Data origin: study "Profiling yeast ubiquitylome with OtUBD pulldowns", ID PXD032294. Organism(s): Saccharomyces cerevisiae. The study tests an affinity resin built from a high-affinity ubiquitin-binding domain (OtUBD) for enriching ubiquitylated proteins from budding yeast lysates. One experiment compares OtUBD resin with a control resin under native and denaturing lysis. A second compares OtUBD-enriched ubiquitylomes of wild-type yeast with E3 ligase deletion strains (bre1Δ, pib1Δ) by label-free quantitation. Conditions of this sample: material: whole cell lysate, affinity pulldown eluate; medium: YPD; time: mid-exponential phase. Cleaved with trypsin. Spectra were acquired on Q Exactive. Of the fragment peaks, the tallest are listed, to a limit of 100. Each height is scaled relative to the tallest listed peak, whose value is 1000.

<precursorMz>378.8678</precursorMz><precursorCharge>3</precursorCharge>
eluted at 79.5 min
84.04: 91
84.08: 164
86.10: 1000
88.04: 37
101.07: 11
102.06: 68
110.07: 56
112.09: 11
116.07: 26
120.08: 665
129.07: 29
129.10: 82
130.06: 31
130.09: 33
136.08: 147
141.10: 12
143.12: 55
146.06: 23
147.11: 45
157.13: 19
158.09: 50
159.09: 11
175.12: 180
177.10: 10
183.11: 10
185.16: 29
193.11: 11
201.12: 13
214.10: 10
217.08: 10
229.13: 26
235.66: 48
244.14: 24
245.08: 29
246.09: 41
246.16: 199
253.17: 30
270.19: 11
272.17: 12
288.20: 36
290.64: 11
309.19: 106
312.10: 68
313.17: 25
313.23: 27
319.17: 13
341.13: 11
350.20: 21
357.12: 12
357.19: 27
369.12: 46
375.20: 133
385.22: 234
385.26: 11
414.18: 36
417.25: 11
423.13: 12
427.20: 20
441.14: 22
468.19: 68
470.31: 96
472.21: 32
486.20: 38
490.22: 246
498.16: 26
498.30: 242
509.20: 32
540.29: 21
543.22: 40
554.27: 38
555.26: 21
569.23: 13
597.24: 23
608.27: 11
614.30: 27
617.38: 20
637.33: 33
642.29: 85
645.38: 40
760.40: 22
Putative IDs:
1. IRDLFDEAR: 0.99
Mods: none
Calculated monoisotopic mass: 1133.5829 Da
Explained intensity: 64%
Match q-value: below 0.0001
From protein: Ribosome biogenesis ATPase RIX7 (RIX7, Q07844)
Position in protein: 287-295
Residues the ladder does not order: I1-R2
Peak labels:
175.12: y1
246.16: y2
375.20: y3
490.22: y4
270.19: b2
385.22: b3
193.11: b3 2+
498.30: b4
760.40: b6
158.09: y1-NH3
229.13: y2-NH3
357.19: y3-H2O
472.21: y4-H2O
253.17: b2-NH3
470.31: a4
217.08: int DE-CO
245.08: int DE
84.04: immonium E-H2O
86.10: immonium L/I
88.04: immonium D
102.06: immonium E
112.09: immonium R-NH3
120.08: immonium F